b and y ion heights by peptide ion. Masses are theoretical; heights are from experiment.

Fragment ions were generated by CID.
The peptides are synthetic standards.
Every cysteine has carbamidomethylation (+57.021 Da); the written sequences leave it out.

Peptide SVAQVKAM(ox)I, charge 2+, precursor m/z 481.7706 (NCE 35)
(187.1077, 300) (b2) | (258.1448, 150) (b3) | (279.1373, 60) (y2) | (350.1744, 120) (y3) | (353.2018, 40) (y6(2+)) | (386.2034, 140) (b4) |
(388.7204, 979) (y7(2+)) | (416.2233, 360) (b8(2+)) | (438.2546, 20) (y8(2+)) | (485.2718, 80) (b5) | (577.3378, 569) (y5) | (613.3668, 20) (b6) |
(684.4039, 50) (b7) | (705.3964, 290) (y6) | (776.4335, 999) (y7) | (831.4393, 120) (b8)

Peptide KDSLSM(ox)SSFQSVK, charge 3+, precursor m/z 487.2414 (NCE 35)
(147.1128, 62) (y1) | (244.1292, 62) (b2) | (331.1612, 187) (b3) | (333.2133, 187) (y3) | (339.6600, 125) (b6(2+)) | (348.1898, 125) (y6(2+)) |
(383.1760, 250) (b7(2+)) | (391.7058, 125) (y7(2+)) | (426.6920, 312) (b8(2+)) | (444.2453, 250) (b4) | (461.2718, 375) (y4) | (465.2235, 624) (y8(2+)) |
(500.2262, 187) (b9(2+)) | (508.7395, 125) (y9(2+)) | (531.2773, 187) (b5) | (564.2555, 250) (b10(2+)) | (607.7715, 62) (b11(2+)) | (608.3402, 999) (y5) |
(657.3057, 312) (b12(2+)) | (666.3110, 62) (y12(2+)) | (678.3127, 187) (b6) | (695.3723, 187) (y6) | (782.4043, 312) (y7)

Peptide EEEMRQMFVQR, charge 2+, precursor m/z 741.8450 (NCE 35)
(303.1775, 60) (y2) | (388.1351, 20) (b3) | (402.2459, 70) (y3) | (482.7609, 20) (y7(2+)) | (519.1755, 20) (b4) | (548.2811, 999) (y8(2+)) |
(549.3143, 220) (y4) | (590.7599, 10) (b9(2+)) | (612.8024, 599) (y9(2+)) | (675.2767, 80) (b5) | (677.3237, 669) (y10(2+)) | (680.3549, 150) (y5) |
(803.3352, 40) (b6) | (808.4134, 250) (y6) | (934.3757, 70) (b7) | (1081.4441, 110) (b8) | (1180.5126, 120) (b9) | (1308.5712, 190) (b10)